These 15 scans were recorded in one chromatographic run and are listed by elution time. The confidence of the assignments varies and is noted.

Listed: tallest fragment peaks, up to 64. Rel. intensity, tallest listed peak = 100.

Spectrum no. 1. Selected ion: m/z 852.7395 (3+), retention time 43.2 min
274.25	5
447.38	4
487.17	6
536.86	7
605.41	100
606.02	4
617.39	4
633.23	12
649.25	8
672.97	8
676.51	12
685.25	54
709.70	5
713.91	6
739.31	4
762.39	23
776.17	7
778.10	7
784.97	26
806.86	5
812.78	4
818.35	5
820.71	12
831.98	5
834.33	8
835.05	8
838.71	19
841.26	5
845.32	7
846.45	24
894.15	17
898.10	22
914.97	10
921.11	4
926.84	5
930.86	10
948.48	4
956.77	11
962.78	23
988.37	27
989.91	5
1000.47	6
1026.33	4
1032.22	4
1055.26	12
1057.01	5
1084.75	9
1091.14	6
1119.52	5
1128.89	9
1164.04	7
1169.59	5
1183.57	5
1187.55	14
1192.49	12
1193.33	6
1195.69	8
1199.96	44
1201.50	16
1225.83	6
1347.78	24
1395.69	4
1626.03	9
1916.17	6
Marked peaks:
  447.38 y2
  487.17 b3
  605.41 y10^2
  633.23 y4
  762.39 y5 or y14^2
  812.78 y15^2
  845.32 b7
  898.10 b18^2
  921.11 y17^2
  956.77 y18^2
  962.78 b19^2
  1055.26 b21^2
  1119.52 y22-H2O^2
  1128.89 y22^2
  1192.49 y10-NH3
  1193.33 y10-NH3 isotope
  1347.78 b13
  1395.69 y12
What it could be:
* [TMT6plex]-AGEASAESTGAADGAAPEEGEAK[TMT6plex] with a sodium ion in place of a proton (+21.982 Da); the site is not settled | 90%

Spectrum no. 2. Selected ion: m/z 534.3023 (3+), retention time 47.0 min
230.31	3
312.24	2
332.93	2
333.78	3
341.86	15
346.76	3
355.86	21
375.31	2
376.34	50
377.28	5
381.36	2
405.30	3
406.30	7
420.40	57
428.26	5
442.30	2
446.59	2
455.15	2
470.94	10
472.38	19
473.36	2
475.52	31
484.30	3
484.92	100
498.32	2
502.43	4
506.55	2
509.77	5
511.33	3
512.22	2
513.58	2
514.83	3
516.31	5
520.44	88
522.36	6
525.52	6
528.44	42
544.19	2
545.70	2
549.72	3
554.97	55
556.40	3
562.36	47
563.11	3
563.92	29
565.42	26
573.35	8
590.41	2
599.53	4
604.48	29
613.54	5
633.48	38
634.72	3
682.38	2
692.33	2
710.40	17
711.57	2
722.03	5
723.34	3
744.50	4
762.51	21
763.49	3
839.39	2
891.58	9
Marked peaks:
  355.86 b4^2
  376.34 y1
  377.28 y1 isotope
  420.40 b5^2
  472.38 b2
  473.36 b2 isotope
  475.52 y2
  484.92 b6^2
  514.83 y7^2
  520.44 b7^2
  528.44 prec-H2O^3
  554.97 b8-H2O^2
  562.36 y3
  563.92 b8^2
  565.42 y8^2
  573.35 b3
  604.48 b9-H2O^2
  613.54 b9^2
  633.48 y4
  710.40 b4
  711.57 b4 isotope
  744.50 y5-H2O
  762.51 y5
  763.49 y5 isotope
  891.58 y6
What it could be:
* [TMT6plex]-LETHQ[Deamidated]EASVK[TMT6plex] | 99%

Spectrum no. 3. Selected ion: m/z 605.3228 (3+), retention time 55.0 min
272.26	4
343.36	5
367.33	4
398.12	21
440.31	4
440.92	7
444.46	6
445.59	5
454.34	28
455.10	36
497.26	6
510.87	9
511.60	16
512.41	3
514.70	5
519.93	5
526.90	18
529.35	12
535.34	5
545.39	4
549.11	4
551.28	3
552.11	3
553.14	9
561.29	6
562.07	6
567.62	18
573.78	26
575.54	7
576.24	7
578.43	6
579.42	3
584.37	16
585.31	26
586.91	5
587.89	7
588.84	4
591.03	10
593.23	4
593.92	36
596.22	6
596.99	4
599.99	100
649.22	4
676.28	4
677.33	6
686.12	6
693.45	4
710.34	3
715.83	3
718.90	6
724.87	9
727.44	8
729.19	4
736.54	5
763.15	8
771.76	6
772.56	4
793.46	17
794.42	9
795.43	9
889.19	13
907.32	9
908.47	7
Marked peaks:
  272.26 y2
  367.33 b1
  398.12 b5^2
  455.10 b6^2
  511.60 b7^2
  545.39 y5
  567.62 y10^2
  793.46 y7
  794.42 y7 isotope
What it could be:
* [TMT6plex]-HQGQN[Deamidated]LLTM[Oxidation]TTAPR | 40%
* [TMT6plex]-HQ[Deamidated]GQNLLTM[Oxidation]TTAPR | 30%
* [TMT6plex]-HQGQ[Deamidated]NLLTM[Oxidation]TTAPR | 25%

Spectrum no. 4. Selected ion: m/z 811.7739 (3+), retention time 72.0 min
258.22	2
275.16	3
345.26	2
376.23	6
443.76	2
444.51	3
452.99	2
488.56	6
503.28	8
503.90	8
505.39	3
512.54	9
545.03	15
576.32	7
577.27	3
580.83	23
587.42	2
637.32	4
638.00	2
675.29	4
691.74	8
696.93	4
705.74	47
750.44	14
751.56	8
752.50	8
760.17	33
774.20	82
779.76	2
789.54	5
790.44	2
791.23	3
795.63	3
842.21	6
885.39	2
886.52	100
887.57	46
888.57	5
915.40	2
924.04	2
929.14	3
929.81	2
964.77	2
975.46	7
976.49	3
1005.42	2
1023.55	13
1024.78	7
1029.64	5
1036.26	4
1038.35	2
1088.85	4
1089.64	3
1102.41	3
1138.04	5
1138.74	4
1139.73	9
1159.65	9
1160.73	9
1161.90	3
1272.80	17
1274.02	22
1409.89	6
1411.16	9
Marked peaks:
  345.26 b1
  376.23 y1
  505.39 y2
  512.54 y7^2
  545.03 b8^2
  576.32 y3
  577.27 y3 isotope
  587.42 b3
  675.29 y4
  705.74 b11^2
  750.44 b4
  751.56 b4 isotope
  774.20 b12^2
  789.54 y5
  790.44 y5 isotope
  842.21 y14^2
  886.52 y6
  887.57 y6 isotope
  929.14 b15^2
  964.77 b16^2
  975.46 b7
  976.49 b7 isotope
  1023.55 y7
  1159.65 b9
  1272.80 b10
  1274.02 y9
  1409.89 b11
What it could be:
* [TMT6plex]-DQNYPGAIAIHHPNVAEK[TMT6plex] at M+1 | 85%

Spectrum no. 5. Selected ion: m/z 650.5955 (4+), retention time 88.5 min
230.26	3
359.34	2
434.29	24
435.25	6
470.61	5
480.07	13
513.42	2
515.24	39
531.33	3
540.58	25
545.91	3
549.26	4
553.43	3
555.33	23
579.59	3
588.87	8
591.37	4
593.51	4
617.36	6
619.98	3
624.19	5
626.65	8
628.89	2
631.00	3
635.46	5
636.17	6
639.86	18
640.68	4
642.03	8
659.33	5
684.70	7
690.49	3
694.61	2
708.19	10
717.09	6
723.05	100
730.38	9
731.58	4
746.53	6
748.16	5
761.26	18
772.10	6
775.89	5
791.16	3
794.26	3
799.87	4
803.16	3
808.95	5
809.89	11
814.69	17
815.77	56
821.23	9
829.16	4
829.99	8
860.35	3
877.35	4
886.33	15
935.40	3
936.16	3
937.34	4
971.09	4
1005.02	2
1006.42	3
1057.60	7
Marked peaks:
  359.34 b1
  434.29 y4
  435.25 y4 isotope
  515.24 y12^3
  549.26 y5
  593.51 y11^2
  636.17 y6
  659.33 b4
  708.19 b9^2
  723.05 y7
  730.38 b5
  772.10 y12^2
  886.33 y14^2
  937.34 y9
  971.09 y16^2
  1057.60 b8
What it could be:
* [TMT6plex]-EATQAVLDK[TMT6plex]PETLSSDASTR and a sodium ion in place of a proton (+21.982 Da), position not fixed by the fragments | 90%

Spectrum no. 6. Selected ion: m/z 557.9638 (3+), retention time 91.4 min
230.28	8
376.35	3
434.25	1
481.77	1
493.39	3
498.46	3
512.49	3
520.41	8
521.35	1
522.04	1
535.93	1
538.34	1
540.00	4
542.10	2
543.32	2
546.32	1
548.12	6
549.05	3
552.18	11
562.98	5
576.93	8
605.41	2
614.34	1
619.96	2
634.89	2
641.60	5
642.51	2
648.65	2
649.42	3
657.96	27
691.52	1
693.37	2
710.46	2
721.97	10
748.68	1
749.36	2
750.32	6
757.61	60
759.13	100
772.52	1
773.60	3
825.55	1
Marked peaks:
  376.35 y1
  520.41 y3
  521.35 y3 isotope
  552.18 prec-H2O^3
  576.93 b7^2
  619.96 y8^2
What it could be:
* [TMT6plex]-GFYIYQEGSK[TMT6plex] with a sodium ion in place of a proton (+21.982 Da) (unlocalised) | 40%

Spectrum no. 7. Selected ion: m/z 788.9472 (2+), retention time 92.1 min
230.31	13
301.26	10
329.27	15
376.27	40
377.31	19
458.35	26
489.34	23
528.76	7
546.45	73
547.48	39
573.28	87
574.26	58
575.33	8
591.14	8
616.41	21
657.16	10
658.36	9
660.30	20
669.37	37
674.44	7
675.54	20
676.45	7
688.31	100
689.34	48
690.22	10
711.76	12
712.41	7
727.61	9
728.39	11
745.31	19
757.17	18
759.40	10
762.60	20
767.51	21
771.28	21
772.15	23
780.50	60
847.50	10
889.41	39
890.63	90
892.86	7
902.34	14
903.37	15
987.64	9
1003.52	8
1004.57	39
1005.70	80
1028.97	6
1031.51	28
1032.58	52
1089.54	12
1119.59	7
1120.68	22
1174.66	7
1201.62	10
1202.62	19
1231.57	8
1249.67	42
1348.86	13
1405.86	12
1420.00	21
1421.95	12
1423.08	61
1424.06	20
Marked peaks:
  301.26 a1
  329.27 b1
  376.27 y1
  458.35 b2
  489.34 y2
  546.45 y3
  573.28 b3
  660.30 a4
  675.54 y4
  676.45 y4 isotope
  688.31 b4
  689.34 b4 isotope
  771.28 b5-H2O
  889.41 y6
  902.34 b6
  987.64 y7-NH3
  1003.52 a7
  1004.57 y7
  1031.51 b7
  1119.59 y8
  1201.62 b9
  1231.57 y9-NH3
What it could be:
* [TMT6plex]-VEDDTLQ[Deamidated]GLK[TMT6plex] | 98%

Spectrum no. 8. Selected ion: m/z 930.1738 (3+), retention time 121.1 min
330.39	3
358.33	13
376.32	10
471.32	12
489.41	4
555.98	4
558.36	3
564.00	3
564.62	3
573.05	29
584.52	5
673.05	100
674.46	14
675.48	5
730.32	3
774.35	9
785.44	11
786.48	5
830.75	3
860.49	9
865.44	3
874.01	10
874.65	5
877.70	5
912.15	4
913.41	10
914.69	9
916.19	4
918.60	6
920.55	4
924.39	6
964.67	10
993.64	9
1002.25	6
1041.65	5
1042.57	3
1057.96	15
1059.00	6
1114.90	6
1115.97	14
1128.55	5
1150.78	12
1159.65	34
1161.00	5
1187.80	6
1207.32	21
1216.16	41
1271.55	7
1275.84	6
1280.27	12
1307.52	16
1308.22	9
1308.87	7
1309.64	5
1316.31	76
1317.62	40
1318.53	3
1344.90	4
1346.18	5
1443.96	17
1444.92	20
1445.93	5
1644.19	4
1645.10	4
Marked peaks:
  330.39 a1
  358.33 b1
  376.32 y1
  471.32 b2
  489.41 y2
  558.36 b3
  573.05 y8^2
  673.05 y10^2
  674.46 y4
  675.48 y4 isotope
  730.32 y11^2
  774.35 y12^2
  785.44 b5
  830.75 y13^2
  860.49 y6
  874.01 y14^2
  913.41 b6
  964.67 b15^2
  1002.25 y16^2
  1041.65 b7
  1042.57 b7 isotope
  1057.96 b17^2
  1115.97 y18^2
  1128.55 b8
  1344.90 y10
  1443.96 b11
What it could be:
* [TMT6plex]-QISNLQQSISDAEQRGENALK[TMT6plex] at M+1 | 40%
* [TMT6plex]-QISNLQQSISDAEQ[Deamidated]RGENALK[TMT6plex] | 15%
* [TMT6plex]-QISNLQQ[Deamidated]SISDAEQRGENALK[TMT6plex] | 10%
* [TMT6plex]-QISNLQ[Deamidated]QSISDAEQRGENALK[TMT6plex] | 5%

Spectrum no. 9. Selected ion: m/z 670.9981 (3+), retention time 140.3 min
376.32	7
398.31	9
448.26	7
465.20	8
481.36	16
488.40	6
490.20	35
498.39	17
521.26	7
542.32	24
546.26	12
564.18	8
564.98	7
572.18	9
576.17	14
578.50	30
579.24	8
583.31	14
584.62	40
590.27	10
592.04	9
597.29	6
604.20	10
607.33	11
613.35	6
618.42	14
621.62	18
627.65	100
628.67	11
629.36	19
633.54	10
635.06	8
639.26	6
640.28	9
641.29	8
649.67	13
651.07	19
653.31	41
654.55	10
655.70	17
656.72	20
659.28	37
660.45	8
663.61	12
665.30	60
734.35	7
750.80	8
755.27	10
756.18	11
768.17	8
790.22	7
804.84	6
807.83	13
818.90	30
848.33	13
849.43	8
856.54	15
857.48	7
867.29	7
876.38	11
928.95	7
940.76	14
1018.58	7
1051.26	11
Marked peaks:
  398.31 y3
  448.26 b2
  481.36 b8^2
  488.40 y8-H2O^2
  578.50 b10^2
  590.27 b4
  639.26 y11^2
  640.28 y5-H2O
  665.30 prec-H2O^3
  734.35 b6
  750.80 b13^2
  755.27 y6
  807.83 b14^2
  848.33 b7
  849.43 b7 isotope
  856.54 y7
  857.48 y7 isotope
  940.76 b16^2
  1018.58 b9
What it could be:
* [TMT6plex]-SMAASGNLGHTPFLDEL, carrying a sodium ion in place of a proton (+21.982 Da) at an undetermined site | 90%

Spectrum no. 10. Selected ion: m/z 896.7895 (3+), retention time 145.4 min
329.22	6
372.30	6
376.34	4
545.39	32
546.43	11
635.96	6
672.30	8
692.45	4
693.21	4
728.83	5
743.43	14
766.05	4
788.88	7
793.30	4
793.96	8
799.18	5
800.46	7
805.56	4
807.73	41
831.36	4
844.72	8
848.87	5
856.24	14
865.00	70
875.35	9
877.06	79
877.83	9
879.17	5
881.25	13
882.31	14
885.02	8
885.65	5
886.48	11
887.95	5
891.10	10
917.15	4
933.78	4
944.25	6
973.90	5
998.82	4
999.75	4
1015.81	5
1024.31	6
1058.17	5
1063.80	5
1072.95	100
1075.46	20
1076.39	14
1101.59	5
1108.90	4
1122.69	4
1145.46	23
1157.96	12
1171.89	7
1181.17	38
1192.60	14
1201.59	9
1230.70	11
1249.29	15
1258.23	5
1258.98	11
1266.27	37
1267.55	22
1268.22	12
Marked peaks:
  329.22 b1
  545.39 y5
  546.43 y5 isotope
  672.30 b5
  743.43 b6
  807.73 b14^2
  856.24 b7 or b15^2
  881.25 y17^2
  1072.95 y21^2
  1075.46 y11
  1076.39 y11 isotope
  1101.59 y22^2
  1145.46 b10
  1157.96 b22^2
What it could be:
* [TMT6plex]-VASGQALAAFCLTEPSSGSDVASIR plus a sodium ion in place of a proton (+21.982 Da), site not determined | 40%

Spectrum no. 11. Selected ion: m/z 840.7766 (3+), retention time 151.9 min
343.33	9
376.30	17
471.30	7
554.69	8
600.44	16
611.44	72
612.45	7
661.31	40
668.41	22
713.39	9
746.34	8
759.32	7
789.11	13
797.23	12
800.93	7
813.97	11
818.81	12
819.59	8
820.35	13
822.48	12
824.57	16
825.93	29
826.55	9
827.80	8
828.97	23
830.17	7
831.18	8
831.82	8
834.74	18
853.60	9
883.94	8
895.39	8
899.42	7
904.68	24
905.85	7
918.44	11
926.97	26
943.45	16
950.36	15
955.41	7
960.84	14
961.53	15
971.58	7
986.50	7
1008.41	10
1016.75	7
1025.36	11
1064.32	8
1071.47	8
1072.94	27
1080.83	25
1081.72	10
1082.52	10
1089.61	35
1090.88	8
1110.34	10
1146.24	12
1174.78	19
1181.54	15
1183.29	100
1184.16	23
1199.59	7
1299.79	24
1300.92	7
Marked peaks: no ion series assigned
What it could be: unidentified

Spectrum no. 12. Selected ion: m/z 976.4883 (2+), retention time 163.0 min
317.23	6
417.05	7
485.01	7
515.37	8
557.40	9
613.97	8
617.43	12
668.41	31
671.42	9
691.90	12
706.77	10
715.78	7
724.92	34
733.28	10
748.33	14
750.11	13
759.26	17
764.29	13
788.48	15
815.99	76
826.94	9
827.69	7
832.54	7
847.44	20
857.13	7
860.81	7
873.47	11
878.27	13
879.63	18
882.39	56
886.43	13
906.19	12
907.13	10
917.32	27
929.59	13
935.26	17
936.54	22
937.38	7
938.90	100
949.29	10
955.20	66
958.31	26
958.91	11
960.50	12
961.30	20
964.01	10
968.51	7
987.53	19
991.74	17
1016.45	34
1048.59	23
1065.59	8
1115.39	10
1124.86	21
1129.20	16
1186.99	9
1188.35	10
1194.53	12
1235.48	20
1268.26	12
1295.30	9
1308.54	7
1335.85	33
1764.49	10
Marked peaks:
  317.23 b1
  515.37 b3
  617.43 y6
  764.29 y7
  788.48 b6
  879.63 y8
  917.32 b7
  936.54 y9
  937.38 y9 isotope
  1016.45 b8
  1308.54 y13
  1335.85 b11
What it could be:
* [TMT6plex]-STPEGSEVGDFLSLDLG | 90%

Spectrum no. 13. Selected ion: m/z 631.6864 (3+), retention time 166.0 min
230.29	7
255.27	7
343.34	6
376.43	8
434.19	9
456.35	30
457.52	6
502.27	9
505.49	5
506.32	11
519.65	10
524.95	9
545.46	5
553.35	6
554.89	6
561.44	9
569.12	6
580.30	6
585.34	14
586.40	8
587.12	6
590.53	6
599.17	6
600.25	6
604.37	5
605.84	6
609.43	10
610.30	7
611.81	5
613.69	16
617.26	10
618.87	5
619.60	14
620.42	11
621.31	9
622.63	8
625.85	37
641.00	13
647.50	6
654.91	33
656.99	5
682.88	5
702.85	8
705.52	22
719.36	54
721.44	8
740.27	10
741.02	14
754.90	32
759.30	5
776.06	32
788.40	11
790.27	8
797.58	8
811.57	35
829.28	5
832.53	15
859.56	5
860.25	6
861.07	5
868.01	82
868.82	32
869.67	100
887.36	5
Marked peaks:
  343.34 b1
  456.35 y4
  457.52 y4 isotope
  553.35 y10^2
  561.44 b3
  585.34 y5
  625.85 prec-H2O^3
  654.91 b10^2
  719.36 b11^2
  740.27 y13^2
  754.90 b12^2
  776.06 y14^2
  788.40 b5
  811.57 b13^2
What it could be:
* [TMT6plex]-LAFLNVQAAEEALPR with a sodium ion in place of a proton (+21.982 Da); the site is not settled | 90%

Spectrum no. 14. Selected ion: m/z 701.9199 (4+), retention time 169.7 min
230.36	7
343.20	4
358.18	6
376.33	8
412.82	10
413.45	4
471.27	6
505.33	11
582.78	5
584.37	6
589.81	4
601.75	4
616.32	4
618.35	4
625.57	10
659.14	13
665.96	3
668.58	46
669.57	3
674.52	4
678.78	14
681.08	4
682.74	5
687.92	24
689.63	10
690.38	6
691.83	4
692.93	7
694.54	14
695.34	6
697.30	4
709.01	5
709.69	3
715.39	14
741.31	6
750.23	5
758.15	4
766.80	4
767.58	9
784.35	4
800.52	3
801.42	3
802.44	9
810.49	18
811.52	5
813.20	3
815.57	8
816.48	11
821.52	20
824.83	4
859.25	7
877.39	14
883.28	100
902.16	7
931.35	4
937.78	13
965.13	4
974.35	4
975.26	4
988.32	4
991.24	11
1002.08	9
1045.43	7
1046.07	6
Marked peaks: no ion series assigned
What it could be: no confident match

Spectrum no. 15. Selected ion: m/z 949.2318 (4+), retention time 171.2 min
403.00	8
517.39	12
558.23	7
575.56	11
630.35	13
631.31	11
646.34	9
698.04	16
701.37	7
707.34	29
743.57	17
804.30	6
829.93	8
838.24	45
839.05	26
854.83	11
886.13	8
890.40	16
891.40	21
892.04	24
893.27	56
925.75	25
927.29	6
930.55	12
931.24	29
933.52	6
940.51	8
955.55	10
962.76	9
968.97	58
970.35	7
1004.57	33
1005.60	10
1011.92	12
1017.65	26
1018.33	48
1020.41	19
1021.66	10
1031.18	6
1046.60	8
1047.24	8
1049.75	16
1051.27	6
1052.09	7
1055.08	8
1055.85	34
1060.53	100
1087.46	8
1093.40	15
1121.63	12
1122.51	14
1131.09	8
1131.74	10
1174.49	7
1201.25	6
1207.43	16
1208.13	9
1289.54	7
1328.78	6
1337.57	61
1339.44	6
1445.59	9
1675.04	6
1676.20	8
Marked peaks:
  517.39 y4
  575.56 b3
  630.35 y5
  646.34 b4
  707.34 b18^3
  743.57 y6
  804.30 b6
  838.24 y14^2
  890.40 y7
  930.55 b24^3
  1004.57 y8
  1005.60 y8 isotope
  1017.65 b26^3
  1020.41 b8
  1031.18 y27^3
  1051.27 b18-H2O^2
  1060.53 b18^2
  1121.63 b9
  1675.04 y14
What it could be:
* [TMT6plex]-MTIAGTTDTPTDVTHHPIPSEEDINFILNEVR at M+1 | 60%
* [TMT6plex]-MTIAGTTDTPTDVTHHPIPSEEDIN[Deamidated]FILNEVR | 10%

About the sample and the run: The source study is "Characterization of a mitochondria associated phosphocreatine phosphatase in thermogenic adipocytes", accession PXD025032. The sample material stems from Mus musculus. Cleavage enzyme: trypsin. MS2 spectra: CID, acquired on Orbitrap Fusion Lumos. The fragment scans are low resolution (about ±0.5 m/z).